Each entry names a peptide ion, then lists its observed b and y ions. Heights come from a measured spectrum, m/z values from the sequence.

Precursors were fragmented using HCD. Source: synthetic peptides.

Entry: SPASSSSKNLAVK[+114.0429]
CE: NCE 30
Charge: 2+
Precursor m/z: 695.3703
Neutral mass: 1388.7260
# | Product m/z | rel. int. [%] | Annotation
1 | 185.092 | 18 | b2
2 | 256.129 | 20 | b3
3 | 261.156 | 100 | y1
4 | 343.161 | 10 | b4
5 | 360.224 | 46 | y2
6 | 430.193 | 2 | b5
7 | 431.261 | 11 | y3
8 | 480.243 | 2 | b10 2+
9 | 515.762 | 4 | b11 2+
10 | 517.225 | 1 | b6
11 | 544.345 | 3 | y4
12 | 565.296 | 2 | b12 2+
13 | 603.328 | 2 | y11 2+
14 | 604.257 | 2 | b7
15 | 651.854 | 8 | y12 2+
16 | 658.388 | 2 | y5
17 | 732.352 | 4 | b8
18 | 786.483 | 3 | y6
19 | 846.395 | 5 | b9
20 | 873.515 | 4 | y7
21 | 959.479 | 12 | b10
22 | 960.547 | 11 | y8
23 | 1030.516 | 26 | b11
24 | 1047.579 | 9 | y9
25 | 1129.585 | 27 | b12
26 | 1134.611 | 12 | y10
27 | 1205.648 | 7 | y11
END

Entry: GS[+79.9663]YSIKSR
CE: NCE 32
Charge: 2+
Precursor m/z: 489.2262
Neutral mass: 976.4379
# | Product m/z | rel. int. [%] | Annotation
1 | 175.119 | 9 | y1
2 | 252.169 | 1 | y4 2+
3 | 262.151 | 23 | y2
4 | 295.685 | 9 | y5 2+
5 | 377.216 | 10 | y6 2+
6 | 390.246 | 45 | y3
7 | 503.330 | 37 | y4
8 | 590.362 | 100 | y5
9 | 753.425 | 4 | y6
END

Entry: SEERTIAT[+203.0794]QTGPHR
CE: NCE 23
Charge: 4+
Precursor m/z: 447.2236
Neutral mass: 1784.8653
# | Product m/z | rel. int. [%] | Annotation
1 | 175.119 | 12 | y1
2 | 205.119 | 9 | y3 2+
3 | 217.082 | 29 | b2
4 | 233.630 | 13 | y4 2+
5 | 251.616 | 1 | b4 2+
6 | 284.154 | 20 | y5 2+
7 | 302.140 | 6 | b5 2+
8 | 312.178 | 3 | y2
9 | 346.124 | 1 | b3
10 | 348.183 | 11 | y6 2+
11 | 358.682 | 9 | b6 2+
12 | 394.201 | 16 | b7 2+
13 | 409.231 | 39 | y3
14 | 466.252 | 78 | y4
15 | 500.246 | 9 | y7 2+
16 | 502.226 | 5 | b4
17 | 523.938 | 4 | y12 3+
18 | 535.765 | 4 | y8 2+
19 | 567.300 | 100 | y5
20 | 603.273 | 25 | b5
21 | 695.358 | 28 | y6
22 | 716.357 | 27 | b6
23 | 787.394 | 44 | b7
END

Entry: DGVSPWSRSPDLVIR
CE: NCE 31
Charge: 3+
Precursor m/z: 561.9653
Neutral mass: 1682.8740
# | Product m/z | rel. int. [%] | Annotation
1 | 173.056 | 5 | b2
2 | 175.119 | 6 | y1
3 | 272.124 | 11 | b3
4 | 288.203 | 1 | y2
5 | 359.156 | 6 | b4
6 | 387.271 | 1 | y3
7 | 478.288 | 2 | y8 2+
8 | 500.355 | 7 | y4
9 | 521.804 | 10 | y9 2+
10 | 614.844 | 16 | y10 2+
11 | 663.370 | 82 | y11 2+
12 | 706.886 | 100 | y12 2+
13 | 756.420 | 6 | y13 2+
14 | 799.467 | 2 | y7
END

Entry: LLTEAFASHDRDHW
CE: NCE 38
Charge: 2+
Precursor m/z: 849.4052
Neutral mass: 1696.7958
# | Product m/z | rel. int. [%] | Annotation
1 | 205.097 | 19 | y1
2 | 227.175 | 100 | b2
3 | 328.223 | 31 | b3
4 | 342.156 | 39 | y2
5 | 457.266 | 13 | b4
6 | 476.705 | 10 | y7 2+
7 | 613.284 | 72 | y4
8 | 728.311 | 29 | y5
9 | 865.370 | 39 | y6
10 | 952.402 | 82 | y7
11 | 1023.439 | 94 | y8
12 | 1170.508 | 72 | y9
13 | 1241.545 | 64 | y10
14 | 1356.654 | 12 | b12
15 | 1370.587 | 17 | y11
16 | 1471.635 | 20 | y12
END

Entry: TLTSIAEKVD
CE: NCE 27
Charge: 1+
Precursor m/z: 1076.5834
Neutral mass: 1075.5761
# | Product m/z | rel. int. [%] | Annotation
1 | 215.139 | 3 | b2
2 | 316.187 | 3 | b3
3 | 361.208 | 17 | y3
4 | 403.219 | 8 | b4
5 | 490.251 | 16 | y4
6 | 516.303 | 9 | b5
7 | 561.288 | 22 | y5
8 | 587.340 | 15 | b6
9 | 674.372 | 5 | y6
10 | 716.383 | 19 | b7
11 | 761.404 | 7 | y7
12 | 844.477 | 22 | b8
13 | 862.452 | 10 | y8
14 | 943.546 | 100 | b9
END

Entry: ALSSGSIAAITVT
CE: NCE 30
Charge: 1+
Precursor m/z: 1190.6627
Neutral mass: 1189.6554
# | Product m/z | rel. int. [%] | Annotation
1 | 185.128 | 13 | b2
2 | 272.160 | 19 | b3
3 | 416.214 | 25 | b5
4 | 503.246 | 71 | b6
5 | 616.330 | 43 | b7
6 | 687.367 | 100 | b8
7 | 758.404 | 96 | b9
8 | 871.488 | 24 | b10
END

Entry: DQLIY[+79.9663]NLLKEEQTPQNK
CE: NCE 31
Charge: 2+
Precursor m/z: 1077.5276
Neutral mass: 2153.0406
# | Product m/z | rel. int. [%] | Annotation
1 | 244.093 | 59 | b2
2 | 261.156 | 26 | y2
3 | 357.177 | 58 | b3
4 | 470.261 | 13 | b4
5 | 486.267 | 100 | y4
6 | 587.315 | 23 | y5
7 | 713.291 | 9 | b5
8 | 715.373 | 9 | y6
9 | 827.333 | 12 | b6
10 | 842.901 | 15 | y13 2+
11 | 844.416 | 16 | y7
12 | 899.443 | 13 | y14 2+
13 | 940.418 | 34 | b7
14 | 955.985 | 23 | y15 2+
15 | 973.458 | 24 | y8
16 | 1020.014 | 9 | y16 2+
17 | 1053.502 | 6 | b8
18 | 1101.553 | 46 | y9
19 | 1214.638 | 27 | y10
20 | 1327.722 | 9 | y11
21 | 1439.682 | 4 | b11
22 | 1441.765 | 14 | y12
23 | 1668.788 | 5 | b13
24 | 1684.794 | 5 | y13
END

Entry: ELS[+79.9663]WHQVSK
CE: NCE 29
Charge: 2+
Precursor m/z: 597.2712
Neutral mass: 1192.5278
# | Product m/z | rel. int. [%] | Annotation
1 | 147.113 | 53 | y1
2 | 234.145 | 90 | y2
3 | 243.134 | 8 | b2
4 | 333.213 | 29 | y3
5 | 392.709 | 13 | y6 2+
6 | 461.272 | 55 | y4
7 | 476.208 | 16 | y7 2+
8 | 598.331 | 100 | y5
9 | 784.410 | 34 | y6
10 | 951.408 | 14 | y7
END

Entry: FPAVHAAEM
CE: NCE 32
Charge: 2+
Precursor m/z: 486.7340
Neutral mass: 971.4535
# | Product m/z | rel. int. [%] | Annotation
1 | 150.058 | 100 | y1
2 | 245.128 | 21 | b2
3 | 276.650 | 22 | b5 2+
4 | 279.101 | 13 | y2
5 | 312.169 | 24 | b6 2+
6 | 316.166 | 10 | b3
7 | 347.687 | 15 | b7 2+
8 | 350.138 | 2 | y3
9 | 412.208 | 9 | b8 2+
10 | 413.200 | 82 | y8 2+
11 | 415.234 | 7 | b4
12 | 421.175 | 3 | y4
13 | 552.293 | 22 | b5
14 | 558.234 | 32 | y5
15 | 623.330 | 18 | b6
16 | 657.302 | 13 | y6
17 | 694.367 | 21 | b7
18 | 728.340 | 34 | y7
19 | 823.410 | 14 | b8
20 | 825.392 | 40 | y8
END

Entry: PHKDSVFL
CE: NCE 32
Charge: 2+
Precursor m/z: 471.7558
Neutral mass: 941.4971
# | Product m/z | rel. int. [%] | Annotation
1 | 132.102 | 53 | y1
2 | 235.119 | 77 | b2
3 | 279.170 | 100 | y2
4 | 332.674 | 10 | b6 2+
5 | 363.214 | 13 | b3
6 | 406.208 | 14 | b7 2+
7 | 423.229 | 22 | y7 2+
8 | 478.241 | 21 | b4
9 | 565.273 | 23 | b5
10 | 664.341 | 46 | b6
11 | 708.393 | 22 | y6
12 | 811.410 | 24 | b7
13 | 845.452 | 25 | y7
END

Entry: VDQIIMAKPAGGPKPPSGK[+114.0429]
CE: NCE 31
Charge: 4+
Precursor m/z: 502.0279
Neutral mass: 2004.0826
# | Product m/z | rel. int. [%] | Annotation
1 | 215.103 | 58 | b2
2 | 261.156 | 35 | y1
3 | 300.161 | 13 | y5 2+
4 | 318.177 | 7 | y2
5 | 343.161 | 89 | b3
6 | 412.735 | 8 | y7 2+
7 | 441.246 | 6 | y8 2+
8 | 456.245 | 22 | b4
9 | 479.594 | 34 | y14 3+
10 | 502.262 | 55 | y4
11 | 517.289 | 18 | y15 3+
12 | 553.801 | 45 | y11 2+
13 | 554.984 | 12 | y16 3+
14 | 599.315 | 44 | y5
15 | 617.849 | 16 | y12 2+
16 | 653.367 | 35 | y13 2+
17 | 718.888 | 89 | y14 2+
18 | 775.430 | 100 | y15 2+
19 | 824.462 | 17 | y7
20 | 831.972 | 30 | y16 2+
21 | 881.484 | 12 | y8
22 | 938.505 | 10 | y9
23 | 1009.543 | 11 | y10
24 | 1106.595 | 54 | y11
END

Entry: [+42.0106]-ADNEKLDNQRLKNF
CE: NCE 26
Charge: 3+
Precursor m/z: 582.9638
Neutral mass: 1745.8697
# | Product m/z | rel. int. [%] | Annotation
1 | 166.086 | 22 | y1
2 | 229.082 | 9 | b2
3 | 280.129 | 20 | y2
4 | 343.125 | 9 | b3
5 | 403.238 | 3 | y6 2+
6 | 408.224 | 7 | y3
7 | 460.259 | 37 | y7 2+
8 | 472.167 | 8 | b4
9 | 517.773 | 13 | y8 2+
10 | 521.308 | 5 | y4
11 | 574.315 | 31 | y9 2+
12 | 613.792 | 12 | b10 2+
13 | 638.362 | 40 | y10 2+
14 | 670.334 | 8 | b11 2+
15 | 677.409 | 6 | y5
16 | 702.883 | 22 | y11 2+
17 | 713.346 | 6 | b6
18 | 734.381 | 100 | b12 2+
19 | 759.905 | 20 | y12 2+
20 | 791.403 | 25 | b13 2+
21 | 805.468 | 2 | y6
22 | 817.418 | 49 | y13 2+
23 | 828.373 | 24 | b7
24 | 919.511 | 5 | y7
25 | 1034.538 | 5 | y8
26 | 1147.622 | 4 | y9
END

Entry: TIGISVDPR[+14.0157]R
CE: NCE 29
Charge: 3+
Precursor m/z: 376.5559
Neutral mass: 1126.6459
# | Product m/z | rel. int. [%] | Annotation
1 | 175.119 | 12 | y1
2 | 215.139 | 7 | b2
3 | 221.648 | 100 | y3 2+
4 | 272.160 | 4 | b3
5 | 372.212 | 9 | y6 2+
6 | 428.754 | 3 | y7 2+
7 | 442.288 | 13 | y3
8 | 457.264 | 61 | y8 2+
9 | 513.806 | 4 | y9 2+
10 | 743.416 | 3 | y6
END